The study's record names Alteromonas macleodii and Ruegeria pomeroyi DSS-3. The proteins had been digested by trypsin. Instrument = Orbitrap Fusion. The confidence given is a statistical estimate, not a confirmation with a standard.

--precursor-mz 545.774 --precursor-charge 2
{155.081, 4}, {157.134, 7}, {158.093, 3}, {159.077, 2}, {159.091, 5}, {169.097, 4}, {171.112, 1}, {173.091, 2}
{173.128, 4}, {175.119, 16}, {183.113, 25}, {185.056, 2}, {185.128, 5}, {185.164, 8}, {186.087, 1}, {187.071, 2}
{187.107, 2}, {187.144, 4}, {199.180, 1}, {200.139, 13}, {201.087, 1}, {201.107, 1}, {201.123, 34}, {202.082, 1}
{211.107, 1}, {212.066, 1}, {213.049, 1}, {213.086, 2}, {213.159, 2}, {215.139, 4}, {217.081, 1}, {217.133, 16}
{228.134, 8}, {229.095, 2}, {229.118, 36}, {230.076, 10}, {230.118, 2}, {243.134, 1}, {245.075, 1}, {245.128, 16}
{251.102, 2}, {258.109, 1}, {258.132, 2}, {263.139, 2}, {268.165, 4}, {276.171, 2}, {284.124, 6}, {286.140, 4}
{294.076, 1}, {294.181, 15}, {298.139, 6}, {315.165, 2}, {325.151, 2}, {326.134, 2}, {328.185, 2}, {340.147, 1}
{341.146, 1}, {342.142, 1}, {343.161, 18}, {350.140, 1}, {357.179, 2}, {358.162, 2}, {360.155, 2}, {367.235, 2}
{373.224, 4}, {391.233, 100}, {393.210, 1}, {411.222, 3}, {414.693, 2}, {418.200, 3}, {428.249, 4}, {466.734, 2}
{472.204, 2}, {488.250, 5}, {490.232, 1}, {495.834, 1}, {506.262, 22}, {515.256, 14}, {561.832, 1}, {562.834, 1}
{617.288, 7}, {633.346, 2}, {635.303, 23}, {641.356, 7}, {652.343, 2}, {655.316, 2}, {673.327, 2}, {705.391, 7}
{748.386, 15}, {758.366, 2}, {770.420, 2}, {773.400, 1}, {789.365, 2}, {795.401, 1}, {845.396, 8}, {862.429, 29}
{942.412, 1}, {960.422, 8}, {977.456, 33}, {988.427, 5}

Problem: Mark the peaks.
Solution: 200.139 = NL-CO internal | 201.123 = a2 | 202.082 = DN-CO internal | 211.107 = b2-H2O | 213.086 = DP internal | 215.139 = LE-CO internal | 217.081 = ED-CO internal | 217.133 = PF-CO internal | 228.134 = NL internal | 229.118 = b2 | 230.076 = DN internal | 230.118 = b2 iso1 | 243.134 = LE internal | 245.075 = ED internal | 245.128 = PF internal | 276.171 = y2-H2O | 294.181 = y2 | 315.165 = a3 | 325.151 = b3-H2O | 326.134 = b3-NH3 | 340.147 = LED-H2O internal | 343.161 = b3 | 357.179 = NLE internal | 358.162 = LED internal | 360.155 = DPF internal | 373.224 = y3-H2O | 391.233 = y3 | 472.204 = DNLE internal | 488.250 = y4-H2O | 506.262 = y4 | 617.288 = y5-H2O | 635.303 = y5 | 748.386 = y6 | 845.396 = y7-NH3 | 862.429 = y7 | 960.422 = y8-NH3 | 977.456 = y8

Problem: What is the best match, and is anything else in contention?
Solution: LDNLEDPFK
Chance of being right: 99%

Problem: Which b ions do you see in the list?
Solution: b2 and b3.